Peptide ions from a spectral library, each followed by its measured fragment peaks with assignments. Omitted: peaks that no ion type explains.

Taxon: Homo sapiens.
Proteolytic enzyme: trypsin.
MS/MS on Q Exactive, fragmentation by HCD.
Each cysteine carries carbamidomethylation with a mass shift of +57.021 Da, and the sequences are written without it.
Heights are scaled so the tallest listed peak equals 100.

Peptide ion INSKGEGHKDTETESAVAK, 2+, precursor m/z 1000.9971
129.1018 / 28.54 [y1-18], 147.1125 / 10.29 [y1], 216.1340 / 20.80 [internal SK], 218.1494 / 26.62 [y2]
228.1338 / 9.26 [b2], 317.2181 / 22.69 [y3], 475.2853 / 32.93 [y5], 629.3245 / 25.08 [b6]
690.3301 / 21.29 [b13-18(2+)], 705.3774 / 7.21 [y7], 779.8722 / 8.55 [y15(2+)], 823.4029 / 23.78 [b8]
833.8835 / 45.61 [b16-18(2+)], 842.8877 / 100.00 [b16(2+)], 843.9135 / 19.19 [y16(2+)], 878.4221 / 28.27 [y17-18(2+)]
883.4200 / 28.80 [b17-18(2+)], 887.4308 / 56.06 [y17(2+)], 918.9346 / 10.86 [b18-18(2+)], 927.9421 / 83.46 [b18(2+)]
935.4616 / 25.98 [y9], 944.4514 / 16.61 [y18(2+)], 951.4984 / 20.49 [b9], 991.9869 / 86.01 [p-18(2+)]
1050.4912 / 22.57 [y10], 1066.5194 / 30.48 [b10], 1178.5853 / 29.79 [y11], 1296.6166 / 23.30 [b12]
1315.6458 / 18.34 [y12], 1372.6595 / 42.66 [y13], 1526.7067 / 23.67 [b14], 1558.7283 / 38.48 [y15]
1684.7760 / 17.98 [b16], 1783.8363 / 20.81 [b17]
Confidence: secure

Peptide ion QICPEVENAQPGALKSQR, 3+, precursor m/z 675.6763
101.0712 / 6.74 [a1], 102.0550 / 2.51 [imm. E], 129.0656 / 3.59 [internal GA], 133.0428 / 21.89 [imm. C(cam)]
175.1188 / 3.91 [y1], 199.1075 / 4.15 [internal PE-28], 214.1546 / 20.39 [a2], 224.1390 / 3.48 [b2-18]
225.1230 / 3.12 [b2-17], 226.1179 / 3.06 [internal QP], 227.1022 / 11.77 [internal PE], 242.1493 / 8.31 [b2]
244.0925 / 2.85 [internal EN], 326.1702 / 5.75 [internal PEV], 384.1692 / 6.52 [b3-18], 385.1521 / 6.95 [b3-17]
387.1323 / 6.65 [internal CPE], 390.2087 / 7.15 [y3], 402.1793 / 6.08 [b3], 428.7526 / 23.90 [y8(2+)]
455.2127 / 5.01 [internal PEVE], 483.7763 / 2.44 [y9-18(2+)], 484.2686 / 4.25 [y9-17(2+)], 486.2007 / 3.60 [internal CPEV]
518.3036 / 6.24 [y4], 541.9523 / 4.42 [y15(3+)], 569.2546 / 2.87 [internal PEVEN], 585.3212 / 2.69 [y11(2+)]
610.2638 / 3.86 [b5-18], 631.3872 / 5.65 [y5], 640.2915 / 4.77 [internal PEVENA], 649.8427 / 5.98 [y12(2+)]
670.0058 / 2.46 [p-17(3+)], 699.3756 / 5.80 [y13(2+)], 702.4229 / 2.95 [y6], 709.3315 / 5.72 [b6-18]
727.3438 / 2.83 [b6], 759.4447 / 8.89 [y7], 763.8972 / 2.62 [y14(2+)], 803.9110 / 4.37 [y15-17(2+)]
812.4232 / 20.90 [y15(2+)], 838.3739 / 5.49 [b7-18], 839.4715 / 3.54 [y8-17], 856.4966 / 100.00 [y8]
883.9276 / 2.83 [y16-17(2+)], 892.4385 / 6.64 [y16(2+)], 952.4155 / 5.46 [b8-18], 967.5319 / 2.85 [y9-17]
984.5563 / 10.61 [y9], 1023.4529 / 5.36 [b9-18], 1055.5929 / 6.74 [y10], 1151.5116 / 3.74 [b10-18]
1169.6364 / 8.11 [y11], 1298.6796 / 7.42 [y12], 1397.7417 / 2.44 [y13]
Confidence: secure